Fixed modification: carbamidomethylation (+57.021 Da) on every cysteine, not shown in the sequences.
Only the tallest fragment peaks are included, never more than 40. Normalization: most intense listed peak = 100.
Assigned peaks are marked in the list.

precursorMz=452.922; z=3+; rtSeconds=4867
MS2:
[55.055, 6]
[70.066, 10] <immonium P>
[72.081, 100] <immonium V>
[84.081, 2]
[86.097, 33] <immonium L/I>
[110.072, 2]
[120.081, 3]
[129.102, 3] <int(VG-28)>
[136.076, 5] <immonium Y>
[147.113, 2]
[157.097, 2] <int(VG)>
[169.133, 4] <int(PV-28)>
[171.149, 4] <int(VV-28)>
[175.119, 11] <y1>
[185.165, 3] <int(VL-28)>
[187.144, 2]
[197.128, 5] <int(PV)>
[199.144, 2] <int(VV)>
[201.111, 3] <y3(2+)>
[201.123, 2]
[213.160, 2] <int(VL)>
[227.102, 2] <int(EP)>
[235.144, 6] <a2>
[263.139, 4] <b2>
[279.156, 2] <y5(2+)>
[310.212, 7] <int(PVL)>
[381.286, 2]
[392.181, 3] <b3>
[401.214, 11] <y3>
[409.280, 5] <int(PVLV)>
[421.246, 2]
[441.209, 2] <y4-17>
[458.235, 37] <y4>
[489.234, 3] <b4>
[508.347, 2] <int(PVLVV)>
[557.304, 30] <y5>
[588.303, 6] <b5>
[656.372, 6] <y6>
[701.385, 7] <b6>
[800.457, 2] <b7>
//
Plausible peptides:
- VYEPVLVVGPER, very high
Chemical formula: C63H101N15O18
Theoretical neutral mass: 1355.7449 Da
Share of listed intensity explained: 94%
Backbone bonds with an ion: 9 of 11
From protein: Small subunit ribosomal protein S16 (CNAG_03780, J9VFY8)
Protein's organism: Cryptococcus neoformans

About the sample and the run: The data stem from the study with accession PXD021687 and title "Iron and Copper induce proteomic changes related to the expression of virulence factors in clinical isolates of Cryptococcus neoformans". The sample was sourced from Cryptococcus neoformans VNI. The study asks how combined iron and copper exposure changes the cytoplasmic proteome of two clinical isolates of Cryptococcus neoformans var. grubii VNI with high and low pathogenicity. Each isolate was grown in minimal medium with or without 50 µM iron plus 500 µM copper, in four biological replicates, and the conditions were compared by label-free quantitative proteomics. Sample conditions: strain: clinical isolate 2807 (VNI); material: cytoplasmic protein extract of yeast cells; medium: minimal medium. The protease used was trypsin. The peptides were measured on Q Exactive HF.